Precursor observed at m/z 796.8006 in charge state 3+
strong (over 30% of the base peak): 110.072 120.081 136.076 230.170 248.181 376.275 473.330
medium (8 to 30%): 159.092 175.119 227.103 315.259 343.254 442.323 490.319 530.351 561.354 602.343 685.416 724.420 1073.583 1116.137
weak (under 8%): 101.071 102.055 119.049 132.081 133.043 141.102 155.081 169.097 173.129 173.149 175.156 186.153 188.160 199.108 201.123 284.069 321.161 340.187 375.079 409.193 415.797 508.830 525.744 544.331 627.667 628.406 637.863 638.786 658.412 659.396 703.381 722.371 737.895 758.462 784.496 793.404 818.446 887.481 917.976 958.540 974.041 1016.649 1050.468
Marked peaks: 102.06 [Imm-E]; 159.09 [Imm-W]; 230.17 [tag ion]; 315.26 [a_1]; 343.25 [b_1]; 376.28 [y_1]; 415.80 [y_3++]; 442.32 [b_2]; 473.33 [y_2]; 508.83 [y_5++]; 544.33 [internal-GEK[TMT6plex]]; 628.41 [b_3]; 658.41 [y_7++]; 784.50 [b_5]; 974.04 [y_13++]; 1016.65 [y_5]; 1073.58 [b_8]
Suggested sequence: [TMT6plex]-LVWGVSSDLWGEK[TMT6plex]PK[TMT6plex]
Reliability: firm, 99%
Lower-ranked matches: nothing close
Modified residues: a TMT 6/10/11-plex tag on the N-terminus, a TMT 6/10/11-plex tag on K13 and a TMT 6/10/11-plex tag on K15 | Formula: C104[13C]12H181N22[15N]3O28 | Matched intensity: 38% | From protein: Complement C3 (C3, Q2UVX4) | Organism: Bos taurus

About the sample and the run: Sample from Bos taurus. Conditions of this sample: material: serum. Protein cleavage by trypsin. Note that the instrument was Q Exactive.